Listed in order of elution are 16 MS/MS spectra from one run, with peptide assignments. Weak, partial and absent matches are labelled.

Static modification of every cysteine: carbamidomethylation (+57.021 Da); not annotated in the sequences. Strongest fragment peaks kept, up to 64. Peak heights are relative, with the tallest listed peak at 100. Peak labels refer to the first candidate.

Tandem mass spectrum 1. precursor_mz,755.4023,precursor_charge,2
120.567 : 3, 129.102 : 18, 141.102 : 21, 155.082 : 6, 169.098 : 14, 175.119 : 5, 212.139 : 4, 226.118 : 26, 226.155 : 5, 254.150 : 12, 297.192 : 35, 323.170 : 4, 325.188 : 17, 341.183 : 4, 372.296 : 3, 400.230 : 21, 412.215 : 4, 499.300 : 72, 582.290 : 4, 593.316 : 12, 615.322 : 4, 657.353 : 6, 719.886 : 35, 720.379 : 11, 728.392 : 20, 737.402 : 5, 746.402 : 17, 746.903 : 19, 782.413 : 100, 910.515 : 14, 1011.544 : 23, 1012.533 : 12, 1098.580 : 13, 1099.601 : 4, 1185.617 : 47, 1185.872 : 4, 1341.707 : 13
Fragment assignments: 141.102 = a(2) | 155.082 = internal PG | 169.098 = b(2) | 175.119 = y(1) | 226.118 = b(3) | 226.155 = internal KP | 254.150 = internal PGV | 297.192 = a(4) | 325.188 = b(4) | 341.183 = internal PGVS | 400.230 = y(4) | 412.215 = b(5) | 499.300 = y(5) | 582.290 = b(7)-H2O | 593.316 = y(12) 2+ | 719.886 = y(15) 2+ | 728.392 = b(8) | 746.402 = precursor-H2O 2+ | 746.903 = precursor-NH3 2+ | 782.413 = y(8) | 910.515 = y(9) | 1011.544 = y(10) | 1098.580 = y(11) | 1185.617 = y(12) | 1341.707 = y(14)
Sequence: APGVSSTKPADVPAGR
Confidence: very strong
Next best: -
Taxon: Caulobacter vibrioides

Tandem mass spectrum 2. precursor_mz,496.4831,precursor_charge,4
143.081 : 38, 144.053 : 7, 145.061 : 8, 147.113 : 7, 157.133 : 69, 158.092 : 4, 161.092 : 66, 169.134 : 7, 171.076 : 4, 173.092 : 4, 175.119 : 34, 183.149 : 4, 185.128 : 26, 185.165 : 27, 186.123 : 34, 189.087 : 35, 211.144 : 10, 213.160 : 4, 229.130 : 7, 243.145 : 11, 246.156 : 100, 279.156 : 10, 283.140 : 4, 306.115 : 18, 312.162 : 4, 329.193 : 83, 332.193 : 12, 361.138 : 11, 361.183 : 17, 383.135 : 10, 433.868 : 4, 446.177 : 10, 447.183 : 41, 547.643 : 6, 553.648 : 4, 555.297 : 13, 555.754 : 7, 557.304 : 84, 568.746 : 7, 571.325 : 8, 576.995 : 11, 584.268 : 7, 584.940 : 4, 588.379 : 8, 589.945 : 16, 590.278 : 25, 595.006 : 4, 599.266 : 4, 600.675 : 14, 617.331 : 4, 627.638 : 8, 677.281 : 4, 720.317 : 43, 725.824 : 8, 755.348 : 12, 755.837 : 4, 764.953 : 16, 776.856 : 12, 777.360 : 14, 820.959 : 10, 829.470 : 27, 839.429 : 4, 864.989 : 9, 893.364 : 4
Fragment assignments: 158.092 = y(1)-NH3 | 161.092 = a(2) | 171.076 = b(2)-H2O | 175.119 = y(1) | 189.087 = b(2) | 229.130 = y(2)-NH3 | 243.145 = internal GGK | 246.156 = y(2) | 279.156 = y(5) 2+ | 361.183 = y(3) | 557.304 = y(5) | 599.266 = b(11) 2+ | 776.856 = y(13) 2+ | 777.360 = y(13) 2+ isotope
Sequence: TSGGKPLYKDPTQPVDAR with an iron(III) ion in place of three protons (+52.911 Da); the site is not settled
Confidence: weak
Next best: -

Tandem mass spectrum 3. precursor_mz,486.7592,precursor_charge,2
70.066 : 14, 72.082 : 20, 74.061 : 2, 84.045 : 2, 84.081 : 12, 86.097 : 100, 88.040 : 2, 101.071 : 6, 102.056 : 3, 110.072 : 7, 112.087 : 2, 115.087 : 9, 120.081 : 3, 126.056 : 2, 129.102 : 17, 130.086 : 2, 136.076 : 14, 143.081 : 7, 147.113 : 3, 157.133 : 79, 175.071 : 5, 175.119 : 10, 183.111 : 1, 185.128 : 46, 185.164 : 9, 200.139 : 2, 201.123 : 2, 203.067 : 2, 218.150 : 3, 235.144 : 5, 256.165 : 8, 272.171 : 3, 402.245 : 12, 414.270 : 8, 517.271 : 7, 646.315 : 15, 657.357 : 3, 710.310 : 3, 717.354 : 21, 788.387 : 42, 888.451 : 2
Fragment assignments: 84.045 = E-H2O immonium | 86.097 = L/I immonium | 102.056 = E immonium | 112.087 = R-NH3 immonium | 115.087 = internal AA-CO | 143.081 = internal AA | 157.133 = a(2) | 175.119 = y(1) | 185.128 = b(2) | 256.165 = b(3) | 402.245 = y(3) | 517.271 = y(4) | 646.315 = y(5) | 717.354 = y(6) | 788.387 = y(7)
Sequence: ALAAEN[+0.9840]NLR
Confidence: very strong
Next best: -
Taxon: Caulobacter vibrioides

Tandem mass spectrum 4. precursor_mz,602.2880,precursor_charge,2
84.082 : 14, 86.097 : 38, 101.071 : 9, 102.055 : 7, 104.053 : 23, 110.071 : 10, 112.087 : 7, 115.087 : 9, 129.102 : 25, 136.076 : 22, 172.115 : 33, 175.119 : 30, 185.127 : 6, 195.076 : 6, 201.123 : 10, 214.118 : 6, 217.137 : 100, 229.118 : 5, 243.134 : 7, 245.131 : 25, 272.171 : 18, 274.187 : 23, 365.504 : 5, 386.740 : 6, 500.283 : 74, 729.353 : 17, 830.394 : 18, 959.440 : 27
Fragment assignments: 86.097 = L/I immonium | 102.055 = E immonium | 104.053 = M immonium | 112.087 = R-NH3 immonium | 175.119 = y(1) | 201.123 = internal EV-CO | 217.137 = a(2) | 229.118 = internal EV | 243.134 = internal IE | 245.131 = b(2) | 274.187 = y(2) | 500.283 = y(4) | 729.353 = y(7) | 830.394 = y(8) | 959.440 = y(9)
Sequence: MIETGGDPEVR
Confidence: very strong
Next best: -
Taxon: Caulobacter vibrioides

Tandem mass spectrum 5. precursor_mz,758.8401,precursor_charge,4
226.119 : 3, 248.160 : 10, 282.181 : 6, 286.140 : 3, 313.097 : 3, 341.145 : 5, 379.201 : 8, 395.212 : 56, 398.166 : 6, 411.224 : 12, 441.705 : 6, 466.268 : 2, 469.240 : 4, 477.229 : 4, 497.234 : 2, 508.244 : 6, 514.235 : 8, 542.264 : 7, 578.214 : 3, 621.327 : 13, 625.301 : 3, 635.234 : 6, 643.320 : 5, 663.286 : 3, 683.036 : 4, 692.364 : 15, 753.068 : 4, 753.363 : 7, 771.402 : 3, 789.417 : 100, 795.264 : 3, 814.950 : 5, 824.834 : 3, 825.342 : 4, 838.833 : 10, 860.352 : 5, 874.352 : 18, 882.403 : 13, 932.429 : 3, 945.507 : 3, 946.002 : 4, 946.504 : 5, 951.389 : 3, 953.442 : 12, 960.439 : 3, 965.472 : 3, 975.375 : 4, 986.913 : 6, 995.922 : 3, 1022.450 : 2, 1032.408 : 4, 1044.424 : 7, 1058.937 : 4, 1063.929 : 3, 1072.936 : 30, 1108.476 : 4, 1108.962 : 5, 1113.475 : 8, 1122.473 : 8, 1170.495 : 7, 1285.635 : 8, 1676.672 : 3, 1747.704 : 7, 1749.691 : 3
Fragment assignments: 226.119 = internal APG | 282.181 = internal PAL | 341.145 = internal PGAD | 398.166 = internal PGADG | 411.224 = internal PALE | 441.705 = b(9) 2+ | 477.229 = b(10) 2+ | 497.234 = internal PGADGV | 514.235 = b(5) | 542.264 = internal PALEM | 625.301 = internal PALEMT[-18.0106] | 753.363 = b(8) | 771.402 = y(7) | 838.833 = b(17)-H2O 2+ | 874.352 = b(18)-H2O 2+ | 882.403 = b(9) | 951.389 = b(20)-H2O 2+ | 953.442 = b(10) | 960.439 = y(20) 2+ | 986.913 = b(21)-H2O 2+ | 995.922 = b(21) 2+ | 1044.424 = b(22)-H2O 2+ | 1072.936 = b(23)-H2O 2+ | 1113.475 = b(11) | 1122.473 = b(24)-H2O 2+ | 1170.495 = b(12) | 1676.672 = b(17)-H2O | 1747.704 = b(18)-H2O
Sequence: GDQGRPAAEACGP[+15.9949]GCGHAPGADGVPALEMT[-18.0106]K
Confidence: very weak
Next best: GDQGRPAAEACGPGCGHAP[+15.9949]GADGVPALEMT[-18.0106]K (very weak)

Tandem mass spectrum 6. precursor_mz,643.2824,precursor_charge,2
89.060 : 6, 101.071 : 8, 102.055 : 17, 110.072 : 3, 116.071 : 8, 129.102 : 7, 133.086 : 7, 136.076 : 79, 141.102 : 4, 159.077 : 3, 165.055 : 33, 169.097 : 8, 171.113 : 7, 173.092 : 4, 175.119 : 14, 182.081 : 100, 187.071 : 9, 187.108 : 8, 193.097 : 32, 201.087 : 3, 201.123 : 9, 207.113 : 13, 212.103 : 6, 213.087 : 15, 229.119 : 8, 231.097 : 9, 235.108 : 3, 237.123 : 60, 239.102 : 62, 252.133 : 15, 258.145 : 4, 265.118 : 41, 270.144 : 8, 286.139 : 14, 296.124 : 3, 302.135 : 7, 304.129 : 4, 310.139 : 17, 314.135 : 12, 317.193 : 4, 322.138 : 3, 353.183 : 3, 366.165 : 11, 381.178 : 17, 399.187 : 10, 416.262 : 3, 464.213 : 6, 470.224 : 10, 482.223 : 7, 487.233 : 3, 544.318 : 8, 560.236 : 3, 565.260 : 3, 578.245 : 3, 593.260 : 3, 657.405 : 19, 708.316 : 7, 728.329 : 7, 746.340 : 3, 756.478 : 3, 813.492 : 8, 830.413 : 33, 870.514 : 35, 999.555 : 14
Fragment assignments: 102.055 = E immonium | 136.076 = Y immonium | 141.102 = internal PA-CO | 169.097 = internal PA | 173.092 = internal AT | 182.081 = y(1) | 201.087 = internal EA | 213.087 = internal PD | 231.097 = internal TE | 237.123 = a(2) | 239.102 = y(2) | 252.133 = internal PAT-H2O | 265.118 = b(2) | 270.144 = internal PAT | 296.124 = internal TPD-H2O | 302.135 = internal ATE | 310.139 = y(3) | 314.135 = internal TPD | 366.165 = b(3) | 381.178 = internal PDPA | 399.187 = internal PATE | 470.224 = internal PATEA | 482.223 = internal PDPAT | 560.236 = b(5)-H2O | 578.245 = b(5) | 593.260 = y(6)-H2O | 708.316 = y(7) | 728.329 = b(7)-H2O | 746.340 = b(7)
Sequence: TYTPDPATEAGY
Confidence: very strong
Next best: -
Taxon: Caulobacter vibrioides

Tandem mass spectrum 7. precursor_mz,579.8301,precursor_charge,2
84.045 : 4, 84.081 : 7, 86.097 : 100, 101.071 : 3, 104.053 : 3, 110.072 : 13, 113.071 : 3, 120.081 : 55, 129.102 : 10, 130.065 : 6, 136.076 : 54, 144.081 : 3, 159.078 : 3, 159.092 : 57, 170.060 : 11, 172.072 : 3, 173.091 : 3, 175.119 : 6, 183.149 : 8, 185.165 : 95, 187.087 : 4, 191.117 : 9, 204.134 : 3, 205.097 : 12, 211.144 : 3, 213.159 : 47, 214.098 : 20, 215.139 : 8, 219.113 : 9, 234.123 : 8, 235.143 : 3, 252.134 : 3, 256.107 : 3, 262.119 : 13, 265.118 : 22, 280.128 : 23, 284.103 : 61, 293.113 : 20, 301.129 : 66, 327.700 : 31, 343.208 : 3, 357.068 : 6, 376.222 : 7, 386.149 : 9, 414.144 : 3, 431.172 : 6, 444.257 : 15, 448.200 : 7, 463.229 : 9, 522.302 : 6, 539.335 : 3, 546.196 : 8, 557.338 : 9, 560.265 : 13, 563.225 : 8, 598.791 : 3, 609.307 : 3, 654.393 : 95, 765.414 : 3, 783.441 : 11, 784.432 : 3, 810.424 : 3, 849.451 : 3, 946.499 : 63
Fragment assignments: 84.045 = E-H2O immonium | 86.097 = L/I immonium | 136.076 = Y immonium | 173.091 = internal TA | 183.149 = internal PL-CO | 185.165 = a(2) | 211.144 = internal PL | 213.159 = b(2) | 215.139 = internal LT | 265.118 = internal YE-CO | 293.113 = internal YE | 327.700 = y(6) 2+ | 343.208 = y(3) | 376.222 = b(3) | 444.257 = y(4) | 522.302 = b(9) 2+ | 539.335 = y(5)-H2O | 557.338 = y(5) | 654.393 = y(6) | 765.414 = y(7)-H2O | 783.441 = y(7) | 946.499 = y(8)
Sequence: LVYEPLTARP
Confidence: very strong
Next best: -
Taxon: Caulobacter vibrioides

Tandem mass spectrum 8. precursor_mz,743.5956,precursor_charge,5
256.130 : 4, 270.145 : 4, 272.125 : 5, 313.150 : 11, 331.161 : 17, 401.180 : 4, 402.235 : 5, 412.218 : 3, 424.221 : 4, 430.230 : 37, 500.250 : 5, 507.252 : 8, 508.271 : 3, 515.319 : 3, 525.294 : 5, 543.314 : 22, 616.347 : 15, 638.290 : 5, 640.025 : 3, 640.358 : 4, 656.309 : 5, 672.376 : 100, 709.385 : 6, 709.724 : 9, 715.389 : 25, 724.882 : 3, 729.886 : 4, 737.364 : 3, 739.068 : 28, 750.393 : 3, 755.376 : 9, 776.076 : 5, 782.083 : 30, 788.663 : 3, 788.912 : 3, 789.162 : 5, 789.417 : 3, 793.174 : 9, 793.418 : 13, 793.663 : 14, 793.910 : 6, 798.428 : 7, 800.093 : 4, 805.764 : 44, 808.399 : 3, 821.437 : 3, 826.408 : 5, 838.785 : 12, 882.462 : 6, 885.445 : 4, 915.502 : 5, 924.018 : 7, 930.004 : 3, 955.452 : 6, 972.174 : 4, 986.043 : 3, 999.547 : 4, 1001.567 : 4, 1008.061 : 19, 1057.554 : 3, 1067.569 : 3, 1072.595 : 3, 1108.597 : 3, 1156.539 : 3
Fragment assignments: 256.130 = internal PGT | 270.145 = internal TPA | 272.125 = internal AEA | 313.150 = b(3)-H2O | 331.161 = b(3) | 402.235 = a(4) | 412.218 = b(4)-H2O | 424.221 = internal PGTPA | 430.230 = b(4) | 500.250 = internal PATMV | 515.319 = a(5) | 543.314 = b(5) | 616.347 = y(18) 3+ | 640.025 = y(19) 3+ | 640.358 = y(19) 3+ isotope | 672.376 = y(20) 3+ | 715.389 = y(21) 3+ | 739.068 = y(22) 3+ | 782.083 = y(23) 3+ | 798.428 = b(8) | 805.764 = y(24) 3+ | 838.785 = y(25) 3+ | 882.462 = y(26) 3+ | 915.502 = y(18)-NH3 2+ | 924.018 = y(18) 2+ | 972.174 = y(29) 3+ | 999.547 = y(20)-NH3 2+ | 1008.061 = y(20) 2+ | 1067.569 = b(11)
Sequence: TTQVIPGTPATMVAEAEPAPATTRPATPAATPSRPVR picked at isotope +2
Confidence: strong
Next best: -
Taxon: Caulobacter vibrioides

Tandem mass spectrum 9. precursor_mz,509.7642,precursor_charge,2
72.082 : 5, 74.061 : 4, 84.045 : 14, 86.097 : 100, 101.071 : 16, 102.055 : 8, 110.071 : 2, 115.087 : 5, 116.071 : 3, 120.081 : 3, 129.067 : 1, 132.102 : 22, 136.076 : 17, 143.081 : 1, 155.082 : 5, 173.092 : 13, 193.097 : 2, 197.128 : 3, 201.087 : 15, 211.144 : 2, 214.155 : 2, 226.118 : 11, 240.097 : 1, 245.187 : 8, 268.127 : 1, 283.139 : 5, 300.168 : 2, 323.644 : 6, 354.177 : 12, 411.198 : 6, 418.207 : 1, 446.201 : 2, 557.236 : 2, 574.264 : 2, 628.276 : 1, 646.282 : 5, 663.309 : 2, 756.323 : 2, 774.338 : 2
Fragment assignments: 84.045 = E-H2O immonium | 86.097 = L/I immonium | 101.071 = Q immonium | 102.055 = E immonium | 132.102 = y(1) | 136.076 = Y immonium | 155.082 = internal GP | 173.092 = a(2) | 201.087 = b(2) | 226.118 = internal PQ | 245.187 = y(2) | 283.139 = internal GPQ | 354.177 = internal PQQ | 411.198 = internal GPQQ | 446.201 = internal YGPQ | 628.276 = b(6)-H2O | 646.282 = b(6) | 756.323 = b(7)-H2O | 774.338 = b(7)
Sequence: AEYGPQQIL
Confidence: strong
Next best: -
Taxon: Caulobacter vibrioides

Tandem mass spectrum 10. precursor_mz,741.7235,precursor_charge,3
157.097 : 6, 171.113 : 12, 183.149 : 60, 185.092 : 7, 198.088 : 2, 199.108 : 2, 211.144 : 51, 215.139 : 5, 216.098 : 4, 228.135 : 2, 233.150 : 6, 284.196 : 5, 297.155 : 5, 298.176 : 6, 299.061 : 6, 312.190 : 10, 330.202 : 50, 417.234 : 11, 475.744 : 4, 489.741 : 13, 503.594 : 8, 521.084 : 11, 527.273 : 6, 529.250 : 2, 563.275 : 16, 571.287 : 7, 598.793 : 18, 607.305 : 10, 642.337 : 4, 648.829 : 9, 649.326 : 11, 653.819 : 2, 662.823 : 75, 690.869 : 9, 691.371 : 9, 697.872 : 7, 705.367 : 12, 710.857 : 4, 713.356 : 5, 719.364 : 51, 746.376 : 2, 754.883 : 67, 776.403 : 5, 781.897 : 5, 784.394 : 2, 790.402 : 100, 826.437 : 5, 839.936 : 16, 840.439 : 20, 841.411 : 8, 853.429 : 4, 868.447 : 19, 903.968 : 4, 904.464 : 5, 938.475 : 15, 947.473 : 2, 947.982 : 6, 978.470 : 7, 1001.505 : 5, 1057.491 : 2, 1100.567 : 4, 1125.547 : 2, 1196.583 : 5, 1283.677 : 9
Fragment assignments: 157.097 = internal VG | 171.113 = internal AV | 183.149 = internal PI-CO | 185.092 = internal SP | 198.088 = internal GAS-H2O | 211.144 = internal PI | 215.139 = y(2)-H2O | 216.098 = internal GAS | 228.135 = internal AVG | 233.150 = y(2) | 298.176 = internal SPI | 312.190 = y(3)-H2O | 330.202 = y(3) | 417.234 = y(4) | 489.741 = b(10) 2+ | 563.275 = b(11) 2+ | 571.287 = b(5) | 598.793 = b(12) 2+ | 653.819 = b(13)-H2O 2+ | 662.823 = b(13) 2+ | 710.857 = b(14)-NH3 2+ | 713.356 = b(7) | 719.364 = b(14) 2+ | 746.376 = b(15)-NH3 2+ | 754.883 = b(15) 2+ | 784.394 = b(8) | 790.402 = b(16) 2+ | 839.936 = b(17) 2+ | 840.439 = b(17) 2+ isotope | 841.411 = b(9) | 868.447 = b(18) 2+ | 903.968 = b(19) 2+ | 904.464 = b(19) 2+ isotope | 938.475 = b(20)-H2O 2+ | 947.473 = b(20) 2+ | 978.470 = b(10) | 1125.547 = b(11) | 1196.583 = b(12)
Sequence: LRDADAAAGHFAQIAAVGASPIT
Confidence: very strong
Next best: -
Taxon: Caulobacter vibrioides

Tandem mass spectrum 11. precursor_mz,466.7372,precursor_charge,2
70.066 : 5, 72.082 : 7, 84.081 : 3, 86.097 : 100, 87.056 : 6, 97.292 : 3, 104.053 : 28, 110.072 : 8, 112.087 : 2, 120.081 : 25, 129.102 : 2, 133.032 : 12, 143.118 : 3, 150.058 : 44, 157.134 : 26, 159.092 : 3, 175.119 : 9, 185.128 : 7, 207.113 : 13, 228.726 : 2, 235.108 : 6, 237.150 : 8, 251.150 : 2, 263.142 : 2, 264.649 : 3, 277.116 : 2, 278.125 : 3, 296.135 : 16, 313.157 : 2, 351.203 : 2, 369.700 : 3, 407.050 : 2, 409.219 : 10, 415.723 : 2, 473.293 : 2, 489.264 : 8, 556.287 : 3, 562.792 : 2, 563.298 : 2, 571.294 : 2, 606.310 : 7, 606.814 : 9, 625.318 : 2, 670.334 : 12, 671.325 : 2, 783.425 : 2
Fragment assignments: 86.097 = L/I immonium | 87.056 = N immonium | 104.053 = M immonium | 110.072 = H immonium | 120.081 = F immonium | 150.058 = y(1) | 251.150 = internal HL | 263.142 = y(2) | 278.125 = b(3)-H2O | 296.135 = b(3) | 409.219 = b(4) | 556.287 = b(5) | 670.334 = b(6)
Sequence: ASHLFNLM
Confidence: very strong
Next best: -
Taxon: Caulobacter vibrioides

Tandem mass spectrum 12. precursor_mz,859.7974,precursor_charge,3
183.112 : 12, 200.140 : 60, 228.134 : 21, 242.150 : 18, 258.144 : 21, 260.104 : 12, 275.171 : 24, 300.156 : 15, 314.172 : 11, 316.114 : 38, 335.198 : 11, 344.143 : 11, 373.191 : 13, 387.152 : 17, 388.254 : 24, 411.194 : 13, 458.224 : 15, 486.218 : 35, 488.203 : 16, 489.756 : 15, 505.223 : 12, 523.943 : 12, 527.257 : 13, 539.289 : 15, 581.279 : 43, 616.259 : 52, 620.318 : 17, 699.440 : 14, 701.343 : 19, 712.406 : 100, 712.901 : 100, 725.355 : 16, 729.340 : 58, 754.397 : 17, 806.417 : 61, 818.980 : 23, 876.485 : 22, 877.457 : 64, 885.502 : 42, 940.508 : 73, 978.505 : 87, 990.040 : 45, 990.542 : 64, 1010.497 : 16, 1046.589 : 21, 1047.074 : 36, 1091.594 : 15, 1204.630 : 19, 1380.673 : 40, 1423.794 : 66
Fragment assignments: 258.144 = y(2)-NH3 | 275.171 = y(2) | 300.156 = b(3) | 316.114 = internal EGE | 344.143 = internal VED | 387.152 = internal AEGE | 388.254 = y(3) | 458.224 = a(5) | 486.218 = b(5) | 699.440 = y(6) | 712.406 = y(13) 2+ | 712.901 = y(13) 2+ isotope | 885.502 = y(8) | 940.508 = y(17) 2+ | 990.040 = y(18) 2+ | 990.542 = y(18) 2+ isotope | 1046.589 = y(19) 2+ | 1423.794 = y(13)
Sequence: VAEGEIVEDLVPGRIN[+0.9840]GEPTLLQK
Confidence: strong
Next best: -
Taxon: Caulobacter vibrioides

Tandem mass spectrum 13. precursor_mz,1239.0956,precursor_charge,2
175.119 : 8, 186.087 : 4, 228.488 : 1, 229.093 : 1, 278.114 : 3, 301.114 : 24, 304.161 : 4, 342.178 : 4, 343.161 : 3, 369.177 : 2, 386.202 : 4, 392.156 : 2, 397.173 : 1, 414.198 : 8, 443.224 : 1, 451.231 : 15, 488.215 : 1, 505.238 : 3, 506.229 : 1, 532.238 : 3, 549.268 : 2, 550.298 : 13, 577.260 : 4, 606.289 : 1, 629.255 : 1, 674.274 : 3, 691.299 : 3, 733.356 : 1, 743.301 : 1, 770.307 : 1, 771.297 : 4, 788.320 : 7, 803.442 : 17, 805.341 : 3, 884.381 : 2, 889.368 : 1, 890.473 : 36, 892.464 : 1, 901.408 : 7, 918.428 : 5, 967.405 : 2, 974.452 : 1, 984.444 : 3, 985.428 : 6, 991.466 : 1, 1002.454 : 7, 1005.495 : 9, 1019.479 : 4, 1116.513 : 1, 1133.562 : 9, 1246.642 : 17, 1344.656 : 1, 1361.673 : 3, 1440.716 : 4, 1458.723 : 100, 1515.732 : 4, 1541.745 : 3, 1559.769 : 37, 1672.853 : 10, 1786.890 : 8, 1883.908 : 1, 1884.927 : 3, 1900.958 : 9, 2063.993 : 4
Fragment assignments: 175.119 = y(1) | 186.087 = b(2) | 229.093 = internal NN | 278.114 = internal YN | 301.114 = b(3) | 304.161 = y(2) | 342.178 = internal NNL | 343.161 = internal NDL | 386.202 = a(4) | 392.156 = internal YNN | 397.173 = b(4)-NH3 | 414.198 = b(4) | 443.224 = internal NNLT | 451.231 = y(3) | 505.238 = internal LYNN | 549.268 = a(5) | 550.298 = y(4) | 577.260 = b(5) | 674.274 = b(6)-NH3 | 691.299 = b(6) | 788.320 = b(7)-NH3 | 803.442 = y(7) | 805.341 = b(7) | 890.473 = y(8) | 901.408 = b(8)-NH3 | 918.428 = b(8) | 1002.454 = b(9)-NH3 | 1005.495 = y(9) | 1019.479 = b(9) | 1133.562 = y(10) | 1246.642 = y(11) | 1344.656 = b(12) | 1361.673 = y(12) | 1440.716 = y(13)-H2O | 1458.723 = y(13) | 1541.745 = y(14)-H2O | 1559.769 = y(14) | 1672.853 = y(15) | 1786.890 = y(16) | 1883.908 = y(17)-NH3 | 1884.927 = y(17)-NH3 isotope | 1900.958 = y(17) | 2063.993 = y(18)
Sequence: ANDLYNNLTPDLQDSPGVVFER
Confidence: very strong
Next best: -
Taxon: Caulobacter vibrioides

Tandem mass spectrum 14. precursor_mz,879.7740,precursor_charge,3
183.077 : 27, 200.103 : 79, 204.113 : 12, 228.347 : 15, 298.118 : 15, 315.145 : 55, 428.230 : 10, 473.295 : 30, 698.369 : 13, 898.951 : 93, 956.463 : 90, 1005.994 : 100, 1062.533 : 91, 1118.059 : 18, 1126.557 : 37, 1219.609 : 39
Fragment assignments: 183.077 = b(2)-NH3 | 200.103 = b(2) | 315.145 = internal QW | 428.230 = internal WQL | 473.295 = y(4) | 698.369 = y(12) 2+ | 898.951 = y(16) 2+ | 956.463 = y(17) 2+ | 1005.994 = y(18) 2+ | 1062.533 = y(19) 2+ | 1118.059 = y(20)-NH3 2+ | 1219.609 = y(21) 2+
Sequence: AQWQLVDSNAEALSFFELDAARR
Confidence: strong
Next best: -
Taxon: Caulobacter vibrioides

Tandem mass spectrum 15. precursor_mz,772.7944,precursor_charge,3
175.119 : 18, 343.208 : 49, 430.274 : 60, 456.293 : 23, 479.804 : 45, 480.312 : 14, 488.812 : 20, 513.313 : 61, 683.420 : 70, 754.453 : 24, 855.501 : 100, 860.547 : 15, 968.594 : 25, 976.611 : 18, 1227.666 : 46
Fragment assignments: 175.119 = y(1) | 343.208 = y(3) | 430.274 = b(9)-H2O 2+ | 456.293 = y(4) | 479.804 = b(10)-H2O 2+ | 488.812 = b(10) 2+ | 513.313 = y(5) | 683.420 = y(7) | 754.453 = y(8) | 855.501 = y(9) | 968.594 = y(10) | 976.611 = b(10) | 1227.666 = y(13)
Sequence: AAPKPVVITVLGDSITAGLGLPAR
Confidence: strong
Next best: -
Taxon: Caulobacter vibrioides

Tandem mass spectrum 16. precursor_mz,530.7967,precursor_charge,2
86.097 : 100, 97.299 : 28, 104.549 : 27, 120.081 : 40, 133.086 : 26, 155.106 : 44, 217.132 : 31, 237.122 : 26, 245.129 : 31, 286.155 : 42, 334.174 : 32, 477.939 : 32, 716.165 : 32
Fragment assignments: 86.097 = L/I immonium | 120.081 = F immonium | 217.132 = internal PF-CO | 237.122 = y(2) | 245.129 = internal PF | 286.155 = b(2) | 334.174 = y(3)
Sequence: VWIQSLPFA
Confidence: moderate
Next best: -

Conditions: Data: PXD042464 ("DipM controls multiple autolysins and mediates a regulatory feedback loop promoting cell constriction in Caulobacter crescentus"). The sample was sourced from Caulobacter vibrioides. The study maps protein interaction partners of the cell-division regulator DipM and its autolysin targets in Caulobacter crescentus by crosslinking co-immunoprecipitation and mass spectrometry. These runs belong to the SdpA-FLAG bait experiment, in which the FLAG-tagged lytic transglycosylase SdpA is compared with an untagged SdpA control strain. Experimental condition: strain: NA1000 derivative; material: cells; extract: anti-FLAG co-immunoprecipitation after formaldehyde crosslinking. Proteins were cut into peptides with trypsin. Spectra were acquired by HCD fragmentation; the instrument was Q Exactive Plus.